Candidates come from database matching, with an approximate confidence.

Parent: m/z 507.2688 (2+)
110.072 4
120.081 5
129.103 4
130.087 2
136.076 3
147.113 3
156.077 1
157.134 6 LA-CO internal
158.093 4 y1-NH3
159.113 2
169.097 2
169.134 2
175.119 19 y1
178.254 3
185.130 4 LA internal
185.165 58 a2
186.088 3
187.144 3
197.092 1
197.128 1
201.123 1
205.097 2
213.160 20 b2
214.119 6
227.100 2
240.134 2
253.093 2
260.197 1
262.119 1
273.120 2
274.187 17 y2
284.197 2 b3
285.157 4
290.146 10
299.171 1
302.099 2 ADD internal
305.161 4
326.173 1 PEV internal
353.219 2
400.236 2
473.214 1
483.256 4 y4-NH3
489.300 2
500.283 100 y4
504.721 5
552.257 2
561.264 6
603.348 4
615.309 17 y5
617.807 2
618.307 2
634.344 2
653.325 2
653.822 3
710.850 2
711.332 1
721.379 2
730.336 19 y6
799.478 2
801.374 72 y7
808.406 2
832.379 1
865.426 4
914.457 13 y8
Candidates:
* VLADDPEVR	very high
Molecular formula: C43H72N12O16
Calculated monoisotopic mass: 1012.5189 Da
Share of listed intensity explained: 73%
Cleavages seen: 7 of 8
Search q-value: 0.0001
Stretches of unproven order: P6-E7

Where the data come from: The sample under study is from Moorella thermoacetica ATCC 39073. Sample details: strain: ATCC 39073. Digestion of the proteins employed trypsin. Instrument = Orbitrap Fusion Lumos; fragmentation = HCD.